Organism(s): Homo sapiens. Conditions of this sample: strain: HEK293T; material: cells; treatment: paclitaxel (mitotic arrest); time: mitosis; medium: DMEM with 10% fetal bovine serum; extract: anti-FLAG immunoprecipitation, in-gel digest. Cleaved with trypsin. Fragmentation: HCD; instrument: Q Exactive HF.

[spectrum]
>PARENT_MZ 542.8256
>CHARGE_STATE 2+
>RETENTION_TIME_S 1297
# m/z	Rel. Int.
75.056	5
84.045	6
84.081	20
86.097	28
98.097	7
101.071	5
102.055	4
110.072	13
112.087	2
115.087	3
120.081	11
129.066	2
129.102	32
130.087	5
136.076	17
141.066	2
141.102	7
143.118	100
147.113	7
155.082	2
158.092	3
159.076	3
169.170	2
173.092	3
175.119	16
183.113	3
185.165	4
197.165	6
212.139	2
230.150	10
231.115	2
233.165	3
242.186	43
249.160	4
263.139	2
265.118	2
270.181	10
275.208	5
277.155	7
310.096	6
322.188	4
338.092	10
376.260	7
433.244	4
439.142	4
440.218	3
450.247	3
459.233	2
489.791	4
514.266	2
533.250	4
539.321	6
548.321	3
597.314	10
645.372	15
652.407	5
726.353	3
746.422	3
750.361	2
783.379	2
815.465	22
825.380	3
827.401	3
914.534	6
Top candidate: [Carbamidomethyl]-IVYLYTKK 0.90
Mods: carbamidomethylation on the N-terminus; Calculated mass: 1083.6328 Da; Intensity explained: 64%; Cleavages seen: 7 of 7; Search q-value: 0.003; Organism: Homo sapiens; Measured neutral mass: 1083.637 Da
Identified fragments:
* 147.113 = y1+
* 275.208 = y2+
* 376.260 = y3+
* 539.321 = y4+
* 652.407 = y5+
* 815.465 = y6+
* 914.534 = y7+
* 270.181 = b2+
* 433.244 = b3+
* 129.102 = y1-H2O+
* 130.087 = y1-NH3+
* 143.118 = a1+
* 242.186 = a2+
* 212.139 = internal TK-H2O
* 230.150 = internal TK
* 249.160 = internal YL-CO
* 263.139 = internal VY
* 265.118 = internal YT
* 277.155 = internal YL
* 440.218 = internal YLY
* 84.081 = imm(K-NH3)
* 86.097 = imm(L/I)
* 136.076 = imm(Y)